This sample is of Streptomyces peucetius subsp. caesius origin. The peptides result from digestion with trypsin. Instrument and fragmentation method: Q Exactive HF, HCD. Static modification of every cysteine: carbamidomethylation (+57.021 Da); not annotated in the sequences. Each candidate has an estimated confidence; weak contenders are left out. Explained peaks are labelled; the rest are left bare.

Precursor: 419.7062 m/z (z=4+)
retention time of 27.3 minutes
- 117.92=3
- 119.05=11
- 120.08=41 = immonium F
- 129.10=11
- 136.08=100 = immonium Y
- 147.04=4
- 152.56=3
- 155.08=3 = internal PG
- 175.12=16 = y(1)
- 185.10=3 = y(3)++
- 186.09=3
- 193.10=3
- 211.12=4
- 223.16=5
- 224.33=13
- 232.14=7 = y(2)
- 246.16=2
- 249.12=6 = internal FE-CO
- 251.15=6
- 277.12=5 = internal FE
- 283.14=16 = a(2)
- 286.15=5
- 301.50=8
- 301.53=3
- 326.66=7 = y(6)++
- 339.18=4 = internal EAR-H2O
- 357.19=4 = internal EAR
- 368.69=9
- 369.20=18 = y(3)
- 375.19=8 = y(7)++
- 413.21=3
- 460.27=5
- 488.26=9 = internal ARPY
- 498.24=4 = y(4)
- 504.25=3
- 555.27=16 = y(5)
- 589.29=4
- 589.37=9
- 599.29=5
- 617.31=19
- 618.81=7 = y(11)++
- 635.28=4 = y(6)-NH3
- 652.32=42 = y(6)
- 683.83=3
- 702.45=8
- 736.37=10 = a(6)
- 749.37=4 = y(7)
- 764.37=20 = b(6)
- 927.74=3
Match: YFEARPYPPGEHGR
Conf.: high
Formula: C77H106N22O21
Precursor mass error: +3.2 ppm
Matched intensity: 70%
Bonds covered: 9 of 13
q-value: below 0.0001
Order not fixed by the main ion series: Y1-E3, A4-P6